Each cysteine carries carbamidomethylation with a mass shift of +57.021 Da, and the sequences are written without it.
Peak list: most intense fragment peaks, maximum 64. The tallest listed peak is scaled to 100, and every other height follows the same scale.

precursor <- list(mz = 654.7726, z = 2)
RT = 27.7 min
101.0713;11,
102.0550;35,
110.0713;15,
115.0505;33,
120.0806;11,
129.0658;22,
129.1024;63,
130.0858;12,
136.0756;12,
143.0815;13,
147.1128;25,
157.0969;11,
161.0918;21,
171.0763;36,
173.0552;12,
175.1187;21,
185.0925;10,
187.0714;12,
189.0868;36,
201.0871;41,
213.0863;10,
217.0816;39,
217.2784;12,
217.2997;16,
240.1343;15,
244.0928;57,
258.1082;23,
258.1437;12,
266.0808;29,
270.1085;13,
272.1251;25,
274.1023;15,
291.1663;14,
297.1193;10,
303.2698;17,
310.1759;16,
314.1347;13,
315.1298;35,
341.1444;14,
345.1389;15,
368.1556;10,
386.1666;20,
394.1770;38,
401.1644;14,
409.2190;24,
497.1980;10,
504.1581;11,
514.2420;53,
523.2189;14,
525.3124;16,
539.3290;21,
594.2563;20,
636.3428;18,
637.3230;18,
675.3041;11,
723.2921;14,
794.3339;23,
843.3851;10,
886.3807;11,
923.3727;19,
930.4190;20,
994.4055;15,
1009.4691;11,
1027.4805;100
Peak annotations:
m/z 102.0550: immonium E
m/z 115.0505: b2
m/z 244.0928: b3
m/z 258.1082: int(GEA)
m/z 266.0808: y2
m/z 272.1251: int(EAA)
m/z 297.1193: b4-H2O
m/z 315.1298: b4
m/z 368.1556: b5-H2O
m/z 386.1666: b5
m/z 394.1770: y3
m/z 401.1644: int(EAAE)
m/z 497.1980: b6-H2O
m/z 523.2189: y4
m/z 594.2563: y5
m/z 723.2921: y6
m/z 794.3339: y7
m/z 923.3727: y8
m/z 994.4055: y9
Sequence: GGEAAEAEAEKCS (very high)
PTMs: only the fixed ones; Molecular formula: C50H81N15O24S; Calculated mass: 1307.5300 Da; Error: +0.5 ppm; Matched intensity: 32%; Cleavages seen: 10 of 12; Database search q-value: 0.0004; Protein: Metallothionein-3 (MT3, P25713); Position in protein: 53-65; Protein's organism: Homo sapiens; Measured neutral mass: 1307.531 Da; Specificity: one end was not made by the enzyme; Order taken from the database: C12-S13

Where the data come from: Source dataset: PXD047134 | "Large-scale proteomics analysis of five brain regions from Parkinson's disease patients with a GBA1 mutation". The biological source of the sample is Homo sapiens. Sample conditions: material: brain tissue; clinical group: idiopathic Parkinson's disease. The digestion used trypsin. Precursors were fragmented using HCD; instrument: Q Exactive HF.